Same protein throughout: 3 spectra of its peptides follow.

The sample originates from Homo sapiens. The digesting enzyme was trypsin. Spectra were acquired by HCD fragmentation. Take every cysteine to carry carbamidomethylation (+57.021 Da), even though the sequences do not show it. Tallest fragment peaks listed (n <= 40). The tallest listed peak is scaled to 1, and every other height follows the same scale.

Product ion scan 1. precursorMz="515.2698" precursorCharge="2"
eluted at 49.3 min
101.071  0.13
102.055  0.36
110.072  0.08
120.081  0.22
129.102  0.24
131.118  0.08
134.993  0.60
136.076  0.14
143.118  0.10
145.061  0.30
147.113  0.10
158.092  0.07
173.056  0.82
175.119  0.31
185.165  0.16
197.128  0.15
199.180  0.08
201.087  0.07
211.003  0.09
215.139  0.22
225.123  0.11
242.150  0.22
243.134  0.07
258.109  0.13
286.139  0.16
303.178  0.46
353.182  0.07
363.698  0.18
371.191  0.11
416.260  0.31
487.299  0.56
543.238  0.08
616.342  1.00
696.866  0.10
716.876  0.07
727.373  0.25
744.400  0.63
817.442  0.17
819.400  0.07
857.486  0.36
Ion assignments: 175.12 [y1]; 303.18 [y3]; 416.26 [y4]; 487.30 [y5]; 616.34 [y6]; 744.40 [y7]; 857.49 [y8]; 173.06 [b1]; 286.14 [b2]; 543.24 [b4]; 158.09 [y1-17]; 363.70 [y7-18^2]; 145.06 [a1]; 201.09 [internal-EA]; 242.15 [internal-LQ]; 258.11 [internal-QE]; 353.18 [internal-LQE-18]; 371.19 [internal-LQE]; 101.07 [imm Q]; 102.06 [imm E]
Suggested sequence: [+43.0058]-ELQEALGAR
Conf.: 99%

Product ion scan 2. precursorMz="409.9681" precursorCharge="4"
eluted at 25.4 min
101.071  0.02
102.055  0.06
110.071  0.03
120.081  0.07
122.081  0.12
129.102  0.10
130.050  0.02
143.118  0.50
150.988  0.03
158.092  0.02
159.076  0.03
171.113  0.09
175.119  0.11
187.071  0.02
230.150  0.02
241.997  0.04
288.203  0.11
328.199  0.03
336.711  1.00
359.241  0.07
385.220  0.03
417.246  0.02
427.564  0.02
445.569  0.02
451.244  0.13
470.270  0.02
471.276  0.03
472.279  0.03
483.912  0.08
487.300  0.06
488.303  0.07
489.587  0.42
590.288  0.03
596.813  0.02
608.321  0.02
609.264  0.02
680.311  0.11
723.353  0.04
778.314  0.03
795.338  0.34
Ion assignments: 175.12 [y1]; 288.20 [y2]; 417.25 [y3]; 336.71 [y5^2]; 472.28 [y7^2]; 427.56 [y10^3]; 451.24 [y11^3]; 489.59 [y12^3]; 171.11 [b2]; 158.09 [y1-17]; 328.20 [y5-17^2]; 385.22 [y6-18^2]; 596.81 [y9-17^2]; 143.12 [a2]; 159.08 [internal-DA-28]; 187.07 [internal-DA]; 102.06 [imm E]; 110.07 [imm H]
Suggested sequence: GLDAAHERDVRELR
Conf.: 99%

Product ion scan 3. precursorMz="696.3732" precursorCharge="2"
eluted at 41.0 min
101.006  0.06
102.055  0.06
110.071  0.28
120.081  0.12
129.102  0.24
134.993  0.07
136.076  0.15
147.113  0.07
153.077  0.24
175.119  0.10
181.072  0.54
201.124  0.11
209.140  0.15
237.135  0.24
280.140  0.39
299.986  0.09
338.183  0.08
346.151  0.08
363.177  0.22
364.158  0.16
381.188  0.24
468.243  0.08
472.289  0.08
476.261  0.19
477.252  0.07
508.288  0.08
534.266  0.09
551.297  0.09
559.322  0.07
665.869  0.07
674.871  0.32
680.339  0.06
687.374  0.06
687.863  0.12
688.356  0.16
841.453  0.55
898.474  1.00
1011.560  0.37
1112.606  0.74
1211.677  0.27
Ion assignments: 175.12 [y1]; 472.29 [y4]; 559.32 [y5]; 687.37 [y6]; 841.45 [y8]; 898.47 [y9]; 1011.56 [y10]; 1112.61 [y11]; 1211.68 [y12]; 181.07 [b1]; 280.14 [b2]; 381.19 [b3]; 551.30 [b5]; 363.18 [b3-18]; 476.26 [b4-18]; 153.08 [a1]; 687.86 [precursor-17^2]; 201.12 [internal-VT]; 110.07 [imm H]
Suggested sequence: [+43.0058]-HVTLGPGQSPLSR
Conf.: 99%

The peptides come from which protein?
Synemin (SYNM, O15061).